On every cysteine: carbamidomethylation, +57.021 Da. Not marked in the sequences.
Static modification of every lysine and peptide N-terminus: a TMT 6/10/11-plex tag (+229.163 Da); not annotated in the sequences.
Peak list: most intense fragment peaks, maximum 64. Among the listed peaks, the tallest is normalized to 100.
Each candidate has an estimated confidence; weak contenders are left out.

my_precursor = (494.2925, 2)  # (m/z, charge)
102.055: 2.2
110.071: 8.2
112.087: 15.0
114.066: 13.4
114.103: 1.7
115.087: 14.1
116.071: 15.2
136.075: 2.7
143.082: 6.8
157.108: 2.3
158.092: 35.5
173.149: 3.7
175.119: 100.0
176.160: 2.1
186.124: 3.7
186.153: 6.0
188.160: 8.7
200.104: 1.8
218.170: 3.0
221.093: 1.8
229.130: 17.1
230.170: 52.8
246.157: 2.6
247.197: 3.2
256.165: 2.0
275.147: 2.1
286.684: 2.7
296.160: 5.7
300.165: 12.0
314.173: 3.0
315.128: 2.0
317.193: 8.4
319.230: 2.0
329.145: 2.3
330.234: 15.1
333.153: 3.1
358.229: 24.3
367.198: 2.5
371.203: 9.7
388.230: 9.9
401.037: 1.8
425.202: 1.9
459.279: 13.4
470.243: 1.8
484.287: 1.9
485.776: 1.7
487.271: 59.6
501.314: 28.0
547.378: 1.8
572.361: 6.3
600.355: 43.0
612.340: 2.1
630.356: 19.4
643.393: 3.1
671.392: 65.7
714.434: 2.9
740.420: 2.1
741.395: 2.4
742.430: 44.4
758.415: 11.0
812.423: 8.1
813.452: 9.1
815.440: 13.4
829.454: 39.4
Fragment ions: 175.12 y1 +R, 246.16 y2 +A, 317.19 y3 +A, 388.23 y4 +A, 501.31 y5 +I, 630.36 y6 +E, 358.23 b1 +Q, 487.27 b2 +E, 600.36 b3 +I, 671.39 b4 +A, 742.43 b5 +A, 157.11 y1-18, 158.09 y1-17, 229.13 y2-17, 300.17 y3-17, 371.20 y4-17, 484.29 y5-17, 470.24 b2-17, 330.23 a1, 459.28 a2, 572.36 a3, 643.39 a4, 714.43 a5, 485.78 p-17^2+, 115.09 int(AA-28), 143.08 int(AA), 256.17 int(IAA), 296.16 int(EIA-18), 314.17 int(EIA), 102.06 imm(E), 112.09 imm(R-17), 230.17 cleaved tag
Top hit: QEIAAAR (high, 99%)
Modified residues: only the fixed ones
Calculated mass: 986.5712 Da
Precursor error: -0.7 ppm
Share of listed intensity explained: 77%
Bonds covered: 6 of 6
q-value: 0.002
Measured neutral mass: 986.570 Da
Order taken from the database: none

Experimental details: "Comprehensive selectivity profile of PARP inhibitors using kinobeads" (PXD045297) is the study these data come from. Origin (species): Homo sapiens. Sample conditions: material: lysate mix of HEK293, K-562, HepG2 cells and placenta; method: kinobeads pull-down, TMT labelled. The protein sample was treated with trypsin for digestion.